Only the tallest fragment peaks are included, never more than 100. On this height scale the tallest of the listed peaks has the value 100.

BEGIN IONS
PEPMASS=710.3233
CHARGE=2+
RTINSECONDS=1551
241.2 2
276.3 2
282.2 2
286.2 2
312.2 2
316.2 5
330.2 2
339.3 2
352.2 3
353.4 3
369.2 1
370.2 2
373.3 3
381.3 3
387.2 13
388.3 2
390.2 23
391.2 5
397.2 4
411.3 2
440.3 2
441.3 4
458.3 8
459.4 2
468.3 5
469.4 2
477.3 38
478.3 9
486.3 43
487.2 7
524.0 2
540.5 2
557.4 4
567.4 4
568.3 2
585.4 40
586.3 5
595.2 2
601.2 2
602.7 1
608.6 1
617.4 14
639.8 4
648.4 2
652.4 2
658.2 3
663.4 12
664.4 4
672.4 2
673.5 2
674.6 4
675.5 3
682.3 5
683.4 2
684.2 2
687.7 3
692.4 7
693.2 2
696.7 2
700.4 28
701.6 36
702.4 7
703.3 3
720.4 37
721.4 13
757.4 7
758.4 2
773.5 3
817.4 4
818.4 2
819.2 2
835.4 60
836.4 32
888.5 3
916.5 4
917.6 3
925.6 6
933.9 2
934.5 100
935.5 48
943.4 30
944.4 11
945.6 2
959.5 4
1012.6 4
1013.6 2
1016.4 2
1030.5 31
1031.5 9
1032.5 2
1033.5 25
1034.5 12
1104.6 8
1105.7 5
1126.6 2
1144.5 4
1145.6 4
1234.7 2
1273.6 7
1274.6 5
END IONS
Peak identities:
390.2,y3
477.3,y4
663.4,y5
720.4,y6
835.4,y7
934.5,y8
1033.5,y9
1104.6,y10
617.4,y11 2+
316.2,b3
387.2,b4
486.3,b5
585.4,b6
700.4,b7
757.4,b8
943.4,b9
1030.5,b10
1144.5,b11
1273.6,b12
373.3,y3-NH3
817.4,y7-H2O
916.5,y8-H2O
468.3,b5-H2O
567.4,b6-H2O
682.3,b7-H2O
1126.6,b11-H2O
458.3,a5
557.4,a6
701.6,parent-H2O 2+
388.3,b4 isotope
391.2,y3 isotope
469.4,b5-H2O isotope
478.3,y4 isotope
487.2,b5 isotope
568.3,b6-H2O isotope
586.3,b6 isotope
664.4,y5 isotope
683.4,b7-H2O isotope
721.4,y6 isotope
758.4,b8 isotope
836.4,y7 isotope
917.6,y8-H2O isotope
935.5,y8 isotope
944.4,b9 isotope
1031.5,b10 isotope
1034.5,y9 isotope
1105.7,y10 isotope
1274.6,b12 isotope
Proposed sequence: GEEAVVDGWSNEK
Probability correct: 99%
Monoisotopic mass: 1418.6314 Da; Precursor mass error: +0.5 ppm; Share of listed intensity explained: 85%; Bond coverage: 11 of 12; Source protein: Glycine--tRNA ligase (glyQS, A0AAC9QTM0); Protein positions: 112-124

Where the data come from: The biological source of the sample is Eubacterium limosum. Experimental condition: strain: ATCC 8486; genome: CP019962.1; material: cells; treatment: gamma-butyrobetaine as growth substrate; dose: 50 mM; medium: defined anaerobic low salt medium. The proteins had been digested by trypsin. Measured on Orbitrap Fusion. The fragment scans are low resolution (about ±0.5 m/z).